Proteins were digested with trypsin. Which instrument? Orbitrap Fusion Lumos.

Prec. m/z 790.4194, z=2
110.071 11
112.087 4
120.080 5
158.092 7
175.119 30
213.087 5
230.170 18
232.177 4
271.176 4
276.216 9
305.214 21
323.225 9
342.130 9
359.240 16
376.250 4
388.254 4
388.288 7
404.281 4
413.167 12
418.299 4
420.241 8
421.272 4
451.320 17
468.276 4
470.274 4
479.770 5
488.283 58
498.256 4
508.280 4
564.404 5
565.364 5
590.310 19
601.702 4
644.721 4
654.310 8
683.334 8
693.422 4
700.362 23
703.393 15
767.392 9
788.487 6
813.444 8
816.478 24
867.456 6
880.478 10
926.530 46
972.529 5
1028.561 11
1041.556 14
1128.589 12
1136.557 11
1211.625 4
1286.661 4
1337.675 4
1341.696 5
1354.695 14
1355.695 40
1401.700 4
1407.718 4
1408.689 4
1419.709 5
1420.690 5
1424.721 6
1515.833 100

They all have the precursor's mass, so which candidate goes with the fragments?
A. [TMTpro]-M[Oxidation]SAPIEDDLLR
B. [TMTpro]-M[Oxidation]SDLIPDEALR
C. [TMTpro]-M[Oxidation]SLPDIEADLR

B: [TMTpro]-M[Oxidation]SDLIPDEALR.

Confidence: confident
Explained peaks:
* 112.087 = immonium R-NH3
* 158.092 = y1-NH3
* 175.119 = y1
* 271.176 = y2-NH3
* 305.214 = intact tag
* 342.130 = internal PDE
* 359.240 = y3
* 413.167 = internal PDEA
* 470.274 = y4-H2O
* 488.283 = y4
* 590.310 = b3-CH4SO
* 654.310 = b3
* 683.334 = y6-NH3
* 700.362 = y6
* 703.393 = b4-CH4SO
* 767.392 = b4
* 813.444 = y7
* 816.478 = b5-CH4SO
* 880.478 = b5
* 926.530 = y8
* 1028.561 = b7-CH4SO
* 1041.556 = y9
* 1128.589 = y10